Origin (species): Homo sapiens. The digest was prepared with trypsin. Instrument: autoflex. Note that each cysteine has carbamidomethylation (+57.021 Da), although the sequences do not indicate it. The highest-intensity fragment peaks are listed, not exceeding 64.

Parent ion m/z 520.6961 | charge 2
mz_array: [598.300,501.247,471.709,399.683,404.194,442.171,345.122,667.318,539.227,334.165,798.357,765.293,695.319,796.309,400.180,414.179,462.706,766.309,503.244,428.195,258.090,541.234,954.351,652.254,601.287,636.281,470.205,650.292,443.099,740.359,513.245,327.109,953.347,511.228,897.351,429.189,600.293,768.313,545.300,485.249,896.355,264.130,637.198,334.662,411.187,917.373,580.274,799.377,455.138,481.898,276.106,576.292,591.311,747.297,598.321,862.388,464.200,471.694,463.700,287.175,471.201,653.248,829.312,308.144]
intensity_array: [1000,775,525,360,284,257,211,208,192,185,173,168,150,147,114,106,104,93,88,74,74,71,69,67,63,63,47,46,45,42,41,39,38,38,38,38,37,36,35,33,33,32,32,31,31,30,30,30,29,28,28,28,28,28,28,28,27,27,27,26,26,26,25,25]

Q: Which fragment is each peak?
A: {"258.090": "b3-H2O", "276.106": "b3", "334.165": "y6-H3PO4^2+", "345.122": "b4-H3PO4", "399.683": "y7-H3PO4^2+", "404.194": "y3", "428.195": "y8-H3PO4^2+", "442.171": "b5-H3PO4", "443.099": "b4", "471.709": "parent-H3PO4^2+", "501.247": "y4", "539.227": "b6-H3PO4", "598.300": "y5", "636.281": "b7-H3PO4", "637.198": "b6", "667.318": "y6-H3PO4", "747.297": "y6-H2O", "765.293": "y6", "796.309": "b8-H3PO4", "798.357": "y7-H3PO4", "896.355": "y7", "953.347": "y8"}

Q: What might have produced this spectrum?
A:
#1 SGMS(+79.97)PPPCK: 0.99

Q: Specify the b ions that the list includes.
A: b3, b4 and b6.

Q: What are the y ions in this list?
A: y3, y4, y5, y6, y7 and y8.

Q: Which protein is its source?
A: Epithelial splicing regulatory protein 2 (ESRP2, Q9H6T0), residues 570 to 578.